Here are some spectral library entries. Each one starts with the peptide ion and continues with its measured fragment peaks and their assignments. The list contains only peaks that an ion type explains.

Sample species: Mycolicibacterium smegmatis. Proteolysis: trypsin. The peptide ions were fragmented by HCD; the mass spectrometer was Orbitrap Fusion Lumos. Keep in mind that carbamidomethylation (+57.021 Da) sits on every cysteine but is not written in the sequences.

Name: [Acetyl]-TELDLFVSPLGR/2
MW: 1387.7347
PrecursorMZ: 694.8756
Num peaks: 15
255.096 70 b2-H2O
273.107 25 b2
340.148 21 internal ELD-H2O
358.159 27 internal ELD
386.190 31 b3
442.275 59 y4
483.208 20 b4-H2O
501.218 96 b4
529.307 100 y5
586.305 17 a5
614.298 28 b5
628.375 92 y6
775.443 96 y7
888.532 23 y8
1003.554 59 y9
Chance of being right: 0.99

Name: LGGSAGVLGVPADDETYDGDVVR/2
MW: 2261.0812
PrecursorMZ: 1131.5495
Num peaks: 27
175.118 6 y1
228.133 5 b3
297.155 5 b4-H2O
315.164 5 b4
341.216 6 internal AGVL
373.255 11 y3
425.213 6 b6-H2O
514.296 10 a7
524.281 18 b7-H2O
542.291 17 b7
545.302 32 y5
637.366 6 b8-H2O
655.374 8 b8
660.328 7 y6
694.387 7 b9-H2O
712.395 9 b9
726.316 5 y13++
783.470 4 a10
793.454 15 b10-H2O
811.464 13 b10
924.441 4 y8
1053.481 14 y9
1168.509 9 y10
1451.621 100 y13
1607.709 18 y15
1608.714 26 y15 isotope
1720.793 11 y16
Chance of being right: 0.99